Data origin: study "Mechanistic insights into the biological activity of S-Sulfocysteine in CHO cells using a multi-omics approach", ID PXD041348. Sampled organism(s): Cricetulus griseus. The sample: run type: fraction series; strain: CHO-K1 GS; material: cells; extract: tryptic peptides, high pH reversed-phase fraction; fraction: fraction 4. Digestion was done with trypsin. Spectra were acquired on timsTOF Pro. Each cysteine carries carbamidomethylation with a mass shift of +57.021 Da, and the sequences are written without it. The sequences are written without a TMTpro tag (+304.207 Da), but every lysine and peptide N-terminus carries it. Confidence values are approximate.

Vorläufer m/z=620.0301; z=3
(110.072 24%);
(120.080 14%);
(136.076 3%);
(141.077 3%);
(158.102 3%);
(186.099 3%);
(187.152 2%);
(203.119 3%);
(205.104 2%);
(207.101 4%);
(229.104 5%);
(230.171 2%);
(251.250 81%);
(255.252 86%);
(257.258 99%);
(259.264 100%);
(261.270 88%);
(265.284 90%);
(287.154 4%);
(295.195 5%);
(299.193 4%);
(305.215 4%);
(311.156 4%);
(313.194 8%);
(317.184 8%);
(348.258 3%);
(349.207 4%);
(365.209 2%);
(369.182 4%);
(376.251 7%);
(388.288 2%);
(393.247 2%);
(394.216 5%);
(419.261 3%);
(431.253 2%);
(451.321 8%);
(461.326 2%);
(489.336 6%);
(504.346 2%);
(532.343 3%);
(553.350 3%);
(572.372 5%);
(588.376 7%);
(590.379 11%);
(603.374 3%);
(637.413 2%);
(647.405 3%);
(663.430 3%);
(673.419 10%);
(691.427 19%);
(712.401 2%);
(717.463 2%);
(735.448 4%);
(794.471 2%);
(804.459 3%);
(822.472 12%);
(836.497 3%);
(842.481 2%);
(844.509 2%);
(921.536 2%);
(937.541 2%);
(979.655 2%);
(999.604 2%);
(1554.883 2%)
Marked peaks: y1 +K at 451.321, y2 +H at 588.376, y3 +F at 735.448, y4 +T at 836.497, y5 +T at 937.541, b1 +A at 376.251, b2 +L at 489.336, b3 +T at 590.379, b4 +T at 691.427, b5 +M at 822.472, b6 +V at 921.536, b3-H2O at 572.372, b4-H2O at 673.419, b5-H2O at 804.459, a1 at 348.258, a5 at 794.471, H immonium at 110.072, F immonium at 120.080, cleaved tag at 305.215
Best match: ALTTMVTTFHK
Assignment confidence: 0.99
Calculated monoisotopic mass: 1857.0679 Da
Share of listed intensity explained: 18%
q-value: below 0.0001
Order not fixed by the main ion series: none